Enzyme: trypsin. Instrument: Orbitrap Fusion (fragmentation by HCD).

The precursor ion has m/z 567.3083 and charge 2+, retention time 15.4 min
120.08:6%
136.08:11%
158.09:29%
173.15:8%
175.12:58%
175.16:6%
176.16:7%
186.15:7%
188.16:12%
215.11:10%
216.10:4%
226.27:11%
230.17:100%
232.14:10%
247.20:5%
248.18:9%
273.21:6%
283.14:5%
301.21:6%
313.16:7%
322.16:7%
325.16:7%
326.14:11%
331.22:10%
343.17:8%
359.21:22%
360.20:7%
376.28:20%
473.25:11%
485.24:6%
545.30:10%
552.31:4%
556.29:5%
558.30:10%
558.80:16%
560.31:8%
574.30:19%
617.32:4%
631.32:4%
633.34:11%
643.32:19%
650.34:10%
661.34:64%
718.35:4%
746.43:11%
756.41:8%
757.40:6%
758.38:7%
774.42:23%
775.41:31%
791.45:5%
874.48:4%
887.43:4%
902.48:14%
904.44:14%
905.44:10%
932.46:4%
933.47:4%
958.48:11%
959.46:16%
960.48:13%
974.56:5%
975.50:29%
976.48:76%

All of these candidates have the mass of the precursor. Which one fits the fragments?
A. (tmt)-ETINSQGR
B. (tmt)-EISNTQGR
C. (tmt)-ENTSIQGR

C fits best. Count the b and y ions that match: 7 for A, 7 for B and 11 for C.

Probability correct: 0.99
Fragment ions: 158.09 y1-NH3; 175.12 y1; 215.11 y2-NH3; 216.10 internal-NT; 230.17 cleaved tag; 232.14 y2; 331.22 a1; 343.17 y3-NH3; 359.21 b1; 360.20 y3; 473.25 b2; 556.29 b3-H2O; 558.30 prec-H2O++; 558.80 prec-NH3++; 560.31 y5; 574.30 b3; 633.34 a4; 643.32 b4-H2O; 661.34 b4; 746.43 a5; 756.41 b5-H2O; 757.40 b5-NH3; 758.38 y7-NH3; 774.42 b5; 775.41 y7; 874.48 a6; 902.48 b6